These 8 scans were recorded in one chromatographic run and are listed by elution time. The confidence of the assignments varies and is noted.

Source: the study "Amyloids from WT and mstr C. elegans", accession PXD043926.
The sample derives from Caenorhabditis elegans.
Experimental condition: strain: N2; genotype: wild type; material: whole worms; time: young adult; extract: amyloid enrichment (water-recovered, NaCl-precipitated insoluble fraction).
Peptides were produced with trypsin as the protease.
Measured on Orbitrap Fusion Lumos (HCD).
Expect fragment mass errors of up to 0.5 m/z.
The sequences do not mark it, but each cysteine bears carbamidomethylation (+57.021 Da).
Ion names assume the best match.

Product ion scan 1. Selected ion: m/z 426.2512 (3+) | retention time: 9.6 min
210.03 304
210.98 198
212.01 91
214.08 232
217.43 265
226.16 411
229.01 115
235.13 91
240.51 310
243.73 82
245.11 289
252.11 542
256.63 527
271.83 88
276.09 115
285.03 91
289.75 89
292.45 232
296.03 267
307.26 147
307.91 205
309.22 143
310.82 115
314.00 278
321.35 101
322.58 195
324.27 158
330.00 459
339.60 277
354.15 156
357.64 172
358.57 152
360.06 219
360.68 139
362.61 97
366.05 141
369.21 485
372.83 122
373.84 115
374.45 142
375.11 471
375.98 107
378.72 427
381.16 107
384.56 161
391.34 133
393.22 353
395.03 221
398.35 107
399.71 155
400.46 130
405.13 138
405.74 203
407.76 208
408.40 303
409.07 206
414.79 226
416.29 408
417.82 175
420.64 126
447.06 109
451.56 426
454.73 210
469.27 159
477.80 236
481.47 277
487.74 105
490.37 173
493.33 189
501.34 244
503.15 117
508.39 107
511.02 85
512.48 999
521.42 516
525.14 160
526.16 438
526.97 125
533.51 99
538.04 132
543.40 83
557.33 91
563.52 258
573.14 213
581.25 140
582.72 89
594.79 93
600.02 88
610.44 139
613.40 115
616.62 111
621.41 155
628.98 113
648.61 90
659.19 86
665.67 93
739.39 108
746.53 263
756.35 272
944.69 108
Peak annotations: 375.11 [y3]; 375.98 [y3 iso1]; 378.72 [y6^2]; 501.34 [b8^2]; 512.48 [y4]; 521.42 [b4]; 756.35 [y6]
Likeliest peptide: VRKHPFHVTR, probable, 90%
Molecular formula: C58H93N21O12 | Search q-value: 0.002 | Source protein: Large ribosomal subunit protein uL16 (rpl-10L, Q09533) | Protein's organism: Caenorhabditis elegans

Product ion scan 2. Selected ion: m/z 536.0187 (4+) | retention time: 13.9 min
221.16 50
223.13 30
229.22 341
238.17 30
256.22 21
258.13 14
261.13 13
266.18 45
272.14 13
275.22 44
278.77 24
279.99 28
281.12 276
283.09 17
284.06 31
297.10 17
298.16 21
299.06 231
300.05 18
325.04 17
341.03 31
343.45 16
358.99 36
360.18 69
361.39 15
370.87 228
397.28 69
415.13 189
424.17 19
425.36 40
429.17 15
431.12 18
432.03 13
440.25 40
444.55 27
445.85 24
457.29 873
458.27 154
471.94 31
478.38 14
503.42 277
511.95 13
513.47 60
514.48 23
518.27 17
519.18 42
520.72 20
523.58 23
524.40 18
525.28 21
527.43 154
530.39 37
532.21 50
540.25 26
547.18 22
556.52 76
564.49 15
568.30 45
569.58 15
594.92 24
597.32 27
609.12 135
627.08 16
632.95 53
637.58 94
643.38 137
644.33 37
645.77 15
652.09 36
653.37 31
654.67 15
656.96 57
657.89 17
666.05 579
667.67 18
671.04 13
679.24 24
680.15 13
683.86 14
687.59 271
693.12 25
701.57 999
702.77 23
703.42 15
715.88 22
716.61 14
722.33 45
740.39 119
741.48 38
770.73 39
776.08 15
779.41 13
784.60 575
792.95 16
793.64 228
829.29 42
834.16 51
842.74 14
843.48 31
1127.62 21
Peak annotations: 229.22 [y4^2]; 275.22 [b2]; 360.18 [y3]; 370.87 [y7^2]; 440.25 [y4-17]; 457.29 [y4]; 458.27 [y4 iso1]; 527.43 [b8^2]; 568.30 [b4]; 609.12 [b9^2]; 637.58 [b10^2]; 643.38 [y6]; 644.33 [y6 iso1]; 666.05 [b11^2]; 701.57 [b12^2]; 740.39 [y7]; 741.48 [y7 iso1]; 784.60 [b14-18^2]; 793.64 [b14^2]
Likeliest peptide: HHRHPQPYYGGAPSVPANR, secure, 99%
Molecular formula: C95H137N33O25 | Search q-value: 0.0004 | Source protein: PERMeable eggshell (perm-4, O44144) | Protein's organism: Caenorhabditis elegans

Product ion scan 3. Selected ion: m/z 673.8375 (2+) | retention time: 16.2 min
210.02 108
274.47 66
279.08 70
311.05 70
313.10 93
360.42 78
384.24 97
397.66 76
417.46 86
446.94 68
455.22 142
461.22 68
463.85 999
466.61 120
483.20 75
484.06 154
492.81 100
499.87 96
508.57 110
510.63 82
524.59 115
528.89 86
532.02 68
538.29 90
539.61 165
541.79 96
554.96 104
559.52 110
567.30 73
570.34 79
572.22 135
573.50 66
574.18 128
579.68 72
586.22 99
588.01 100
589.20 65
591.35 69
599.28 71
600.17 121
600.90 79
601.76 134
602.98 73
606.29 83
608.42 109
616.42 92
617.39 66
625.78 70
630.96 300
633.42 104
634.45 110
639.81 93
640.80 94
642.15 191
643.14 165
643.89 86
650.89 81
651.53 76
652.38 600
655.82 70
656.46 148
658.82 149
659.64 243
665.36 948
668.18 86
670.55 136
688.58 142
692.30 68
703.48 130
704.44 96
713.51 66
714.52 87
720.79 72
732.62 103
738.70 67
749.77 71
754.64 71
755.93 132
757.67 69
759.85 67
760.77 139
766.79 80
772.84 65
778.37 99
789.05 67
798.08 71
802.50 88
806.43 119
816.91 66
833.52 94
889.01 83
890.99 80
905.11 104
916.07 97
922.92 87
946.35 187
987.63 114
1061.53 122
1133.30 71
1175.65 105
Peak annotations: no ion series assigned
Likeliest peptide: no reliable match

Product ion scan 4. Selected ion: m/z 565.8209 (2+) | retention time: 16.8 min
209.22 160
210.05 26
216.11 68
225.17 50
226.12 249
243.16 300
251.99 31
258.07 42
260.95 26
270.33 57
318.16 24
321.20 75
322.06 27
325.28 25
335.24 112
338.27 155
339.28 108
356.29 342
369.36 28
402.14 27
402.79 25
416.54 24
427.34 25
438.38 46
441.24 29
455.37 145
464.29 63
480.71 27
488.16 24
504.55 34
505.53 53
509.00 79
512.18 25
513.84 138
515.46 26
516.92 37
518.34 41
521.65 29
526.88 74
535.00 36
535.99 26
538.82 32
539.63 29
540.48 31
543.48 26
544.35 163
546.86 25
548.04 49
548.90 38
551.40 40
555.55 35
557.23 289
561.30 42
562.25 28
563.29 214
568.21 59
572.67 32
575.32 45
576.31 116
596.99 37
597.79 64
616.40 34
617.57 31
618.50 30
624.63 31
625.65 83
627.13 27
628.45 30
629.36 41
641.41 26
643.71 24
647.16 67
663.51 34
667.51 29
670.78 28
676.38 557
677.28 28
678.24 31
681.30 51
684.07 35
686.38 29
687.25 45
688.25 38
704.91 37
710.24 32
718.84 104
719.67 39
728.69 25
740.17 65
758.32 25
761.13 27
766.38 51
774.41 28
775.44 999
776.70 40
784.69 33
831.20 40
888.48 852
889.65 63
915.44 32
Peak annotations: 225.17 [b2-18]; 226.12 [b2-17]; 243.16 [b2]; 318.16 [y2-17]; 335.24 [y2]; 338.27 [b3-18]; 356.29 [b3]; 455.37 [b4]; 464.29 [y3]; 551.40 [b5-17]; 563.29 [y4]; 667.51 [b6]; 676.38 [y5]; 677.28 [y5 iso1]; 775.44 [y6]; 888.48 [y7]; 889.65 [y7 iso1]
Likeliest peptide: NKLVIVECR, secure, 98%
Molecular formula: C48H87N15O14S | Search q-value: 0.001

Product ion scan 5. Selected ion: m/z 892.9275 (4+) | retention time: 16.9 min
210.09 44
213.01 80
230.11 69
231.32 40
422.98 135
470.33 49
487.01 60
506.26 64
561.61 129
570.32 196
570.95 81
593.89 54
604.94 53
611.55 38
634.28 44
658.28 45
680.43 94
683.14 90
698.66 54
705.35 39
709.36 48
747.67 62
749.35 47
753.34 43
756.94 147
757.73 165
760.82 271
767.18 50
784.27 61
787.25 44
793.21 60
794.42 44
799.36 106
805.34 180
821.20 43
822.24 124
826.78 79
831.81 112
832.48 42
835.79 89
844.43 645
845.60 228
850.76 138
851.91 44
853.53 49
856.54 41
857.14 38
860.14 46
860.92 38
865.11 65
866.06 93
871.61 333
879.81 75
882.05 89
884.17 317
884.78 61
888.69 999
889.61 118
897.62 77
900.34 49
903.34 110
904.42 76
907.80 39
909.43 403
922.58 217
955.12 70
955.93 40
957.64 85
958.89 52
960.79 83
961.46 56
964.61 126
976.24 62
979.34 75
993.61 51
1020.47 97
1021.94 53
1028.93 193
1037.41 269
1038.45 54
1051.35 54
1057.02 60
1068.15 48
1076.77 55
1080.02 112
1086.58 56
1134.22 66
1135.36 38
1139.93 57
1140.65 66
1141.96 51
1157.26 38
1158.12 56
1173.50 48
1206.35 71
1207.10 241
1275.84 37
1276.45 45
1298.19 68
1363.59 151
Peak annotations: 422.98 [y8^2]; 506.26 [y5]; 634.28 [y6]; 756.94 [b19^3]; 757.73 [y14^2]; 805.34 [b7]; 831.81 [b14^2]; 844.43 [y8]; 845.60 [y8 iso1]; 850.76 [y22^3]; 871.61 [b22^3]; 888.69 [parent-18^4]; 909.43 [b23^3]; 957.64 [y9]; 960.79 [y25^3]; 964.61 [b16^2]; 1020.47 [b9]; 1028.93 [b17^2]; 1037.41 [y27^3]; 1080.02 [y28^3]; 1086.58 [y10]; 1158.12 [y20^2]; 1173.50 [y11]; 1363.59 [b23^2]
Likeliest peptide: ETTKMVDSKHPEYDHEKPDQSEIPLQSGTNK, secure, 98%
Molecular formula: C151H238N42O56S | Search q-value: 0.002 | Source protein: Protein unc-87 (unc-87, P37806) | Protein's organism: Caenorhabditis elegans

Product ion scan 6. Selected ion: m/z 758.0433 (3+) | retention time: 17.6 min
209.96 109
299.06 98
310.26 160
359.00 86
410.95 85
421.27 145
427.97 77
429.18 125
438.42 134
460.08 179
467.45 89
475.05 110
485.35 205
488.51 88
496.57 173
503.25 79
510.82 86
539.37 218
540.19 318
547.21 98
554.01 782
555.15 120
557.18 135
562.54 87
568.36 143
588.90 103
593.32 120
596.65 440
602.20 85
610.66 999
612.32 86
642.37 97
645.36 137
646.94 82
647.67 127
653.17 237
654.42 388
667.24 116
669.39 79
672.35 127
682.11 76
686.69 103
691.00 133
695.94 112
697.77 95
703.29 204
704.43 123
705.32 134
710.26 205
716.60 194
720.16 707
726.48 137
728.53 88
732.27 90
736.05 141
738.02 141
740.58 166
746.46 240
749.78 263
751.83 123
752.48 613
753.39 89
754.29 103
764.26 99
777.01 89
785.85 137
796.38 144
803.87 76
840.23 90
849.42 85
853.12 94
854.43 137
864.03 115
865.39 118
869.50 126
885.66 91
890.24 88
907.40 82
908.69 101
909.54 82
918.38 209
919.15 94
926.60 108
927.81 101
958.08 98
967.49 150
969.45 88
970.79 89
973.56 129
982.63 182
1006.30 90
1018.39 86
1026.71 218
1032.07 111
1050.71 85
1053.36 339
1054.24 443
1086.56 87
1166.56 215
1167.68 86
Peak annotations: 310.26 [y2]; 438.42 [y3]; 485.35 [b8^2]; 539.37 [y4]; 547.21 [b4]; 554.01 [b9^2]; 610.66 [b10^2]; 720.16 [y17^3]; 752.48 [parent-18^3]; 865.39 [y6]; 969.45 [b8]; 1053.36 [y8]; 1166.56 [y9]; 1167.68 [y9 iso1]
Likeliest peptide: DFRKHGVEHLSTYYTQYK, probable, 95%
Molecular formula: C104H150N28O30 | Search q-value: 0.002 | Source protein: Large ribosomal subunit protein eL21 (rpl-21, P34334) | Protein's organism: Caenorhabditis elegans

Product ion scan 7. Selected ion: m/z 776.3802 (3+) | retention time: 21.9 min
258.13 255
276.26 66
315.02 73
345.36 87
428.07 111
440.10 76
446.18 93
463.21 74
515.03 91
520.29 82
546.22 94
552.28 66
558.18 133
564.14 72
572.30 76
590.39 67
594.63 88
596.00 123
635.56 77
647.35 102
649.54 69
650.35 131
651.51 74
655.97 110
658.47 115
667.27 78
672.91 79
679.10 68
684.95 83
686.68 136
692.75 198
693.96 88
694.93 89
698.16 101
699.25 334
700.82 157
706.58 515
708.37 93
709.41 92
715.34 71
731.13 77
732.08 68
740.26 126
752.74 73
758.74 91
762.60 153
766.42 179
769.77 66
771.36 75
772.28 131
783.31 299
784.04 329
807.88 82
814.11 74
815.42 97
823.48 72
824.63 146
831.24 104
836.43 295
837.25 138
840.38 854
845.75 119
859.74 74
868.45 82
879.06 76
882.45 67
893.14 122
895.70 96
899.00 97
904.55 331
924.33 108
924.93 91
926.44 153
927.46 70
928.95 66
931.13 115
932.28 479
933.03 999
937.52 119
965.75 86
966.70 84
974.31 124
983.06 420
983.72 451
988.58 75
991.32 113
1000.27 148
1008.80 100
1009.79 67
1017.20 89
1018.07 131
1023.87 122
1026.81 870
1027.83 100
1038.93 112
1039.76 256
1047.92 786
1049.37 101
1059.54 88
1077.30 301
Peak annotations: 258.13 [b3-18]; 276.26 [b3]; 446.18 [b5-18]; 658.47 [y11^2]; 769.77 [b14^2]; 771.36 [y7-18]; 783.31 [y13^2]; 840.38 [y14^2]; 926.44 [y8]; 927.46 [y8 iso1]; 932.28 [y16^2]; 983.06 [y17^2]; 1026.81 [y18^2]; 1077.30 [y19^2]
Likeliest peptide: SSTSTGQLSYELFHNRAETAK, secure, 98%
Molecular formula: C99H155N29O36 | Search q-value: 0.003 | Source protein: Dimethylglycine dehydrogenase, mitochondrial (CELE_Y37E3.17, A0A486WWC6) | Protein's organism: Caenorhabditis elegans

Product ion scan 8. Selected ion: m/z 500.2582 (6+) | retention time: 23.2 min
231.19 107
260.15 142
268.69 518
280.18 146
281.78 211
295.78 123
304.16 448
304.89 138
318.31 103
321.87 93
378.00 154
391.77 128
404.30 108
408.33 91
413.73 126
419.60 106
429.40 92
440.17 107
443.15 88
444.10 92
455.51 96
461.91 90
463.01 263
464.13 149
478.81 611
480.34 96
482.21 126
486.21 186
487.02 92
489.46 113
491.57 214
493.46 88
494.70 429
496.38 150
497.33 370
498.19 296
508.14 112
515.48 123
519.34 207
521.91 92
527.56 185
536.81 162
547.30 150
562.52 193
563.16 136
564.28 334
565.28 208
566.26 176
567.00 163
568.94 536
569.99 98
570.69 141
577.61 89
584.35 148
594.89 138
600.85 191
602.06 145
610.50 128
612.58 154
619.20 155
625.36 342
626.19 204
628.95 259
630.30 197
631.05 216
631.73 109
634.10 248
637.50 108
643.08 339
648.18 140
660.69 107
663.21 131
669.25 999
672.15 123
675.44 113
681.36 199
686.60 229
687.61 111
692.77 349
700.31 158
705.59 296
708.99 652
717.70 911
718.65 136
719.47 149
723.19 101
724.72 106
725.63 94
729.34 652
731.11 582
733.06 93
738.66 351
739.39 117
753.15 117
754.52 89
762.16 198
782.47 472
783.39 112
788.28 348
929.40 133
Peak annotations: no ion series assigned
Likeliest peptide: no confident match